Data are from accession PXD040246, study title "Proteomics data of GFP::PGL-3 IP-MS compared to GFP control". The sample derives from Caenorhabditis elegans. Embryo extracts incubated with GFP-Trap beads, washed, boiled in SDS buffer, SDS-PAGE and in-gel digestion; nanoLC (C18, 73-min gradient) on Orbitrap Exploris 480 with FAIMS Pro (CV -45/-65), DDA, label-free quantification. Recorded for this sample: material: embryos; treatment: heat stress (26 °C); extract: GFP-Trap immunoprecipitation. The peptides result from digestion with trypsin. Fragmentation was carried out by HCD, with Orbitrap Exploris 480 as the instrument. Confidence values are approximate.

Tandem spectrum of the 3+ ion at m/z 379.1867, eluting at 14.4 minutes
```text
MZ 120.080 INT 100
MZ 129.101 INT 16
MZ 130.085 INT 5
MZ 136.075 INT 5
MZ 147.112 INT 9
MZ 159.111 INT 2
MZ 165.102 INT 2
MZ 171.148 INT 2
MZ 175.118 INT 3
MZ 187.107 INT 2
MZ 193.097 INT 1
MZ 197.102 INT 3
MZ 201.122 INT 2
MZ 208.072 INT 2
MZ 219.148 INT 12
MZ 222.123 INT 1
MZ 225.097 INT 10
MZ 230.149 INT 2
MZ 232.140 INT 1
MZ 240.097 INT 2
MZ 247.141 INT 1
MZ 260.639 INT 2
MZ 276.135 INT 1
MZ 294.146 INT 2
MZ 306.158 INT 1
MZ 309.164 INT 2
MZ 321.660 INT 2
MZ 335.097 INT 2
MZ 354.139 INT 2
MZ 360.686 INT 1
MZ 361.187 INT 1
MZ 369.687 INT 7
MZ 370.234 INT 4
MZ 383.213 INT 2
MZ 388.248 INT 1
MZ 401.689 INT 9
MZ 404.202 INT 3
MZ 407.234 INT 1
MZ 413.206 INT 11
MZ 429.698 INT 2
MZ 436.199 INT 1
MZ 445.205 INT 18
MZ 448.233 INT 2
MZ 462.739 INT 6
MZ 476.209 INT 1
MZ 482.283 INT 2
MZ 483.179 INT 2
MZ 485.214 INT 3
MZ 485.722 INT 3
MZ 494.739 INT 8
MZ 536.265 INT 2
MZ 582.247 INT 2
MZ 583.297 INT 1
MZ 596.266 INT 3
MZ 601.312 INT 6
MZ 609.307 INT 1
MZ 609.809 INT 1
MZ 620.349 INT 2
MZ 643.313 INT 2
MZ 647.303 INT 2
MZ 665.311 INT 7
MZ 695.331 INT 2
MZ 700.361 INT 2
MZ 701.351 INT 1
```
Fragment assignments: immonium F = 120.080; y1-H2O = 129.101; y1-NH3 = 130.085; y1 = 147.112; int(VS-CO) = 159.111; int(VS) = 187.107; int(SH-CO) = 197.102; a2 = 219.148; int(SH) = 225.097; y2-CH4SO = 230.149; b2 = 247.141; y2-H2O = 276.135; y2 = 294.146; int(SHE) = 354.139; y6-CH4SO^2+ = 369.687; y6^2+ = 401.689; y3 = 407.234; y7-CH4SO^2+ = 413.206; y7-H2O^2+ = 436.199; y7^2+ = 445.205; y8-CH4SO^2+ = 462.739; int(SHEE) = 483.179; y8^2+ = 494.739; y4 = 536.265; y5-CH4SO = 601.312; y5-H2O = 647.303; y5 = 665.311
Rank 1: FVSHEELM(+15.99)K
How sure: 99%
Calculated mass: 1134.5379 Da
Mass error: +0.3 ppm
Explained intensity: 76%
Cleavages seen: 8 of 8
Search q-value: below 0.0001
Protein match: T-complex protein 11-like protein 1 (CELE_M05D6.2, G5ECL1)
Protein's organism: Caenorhabditis elegans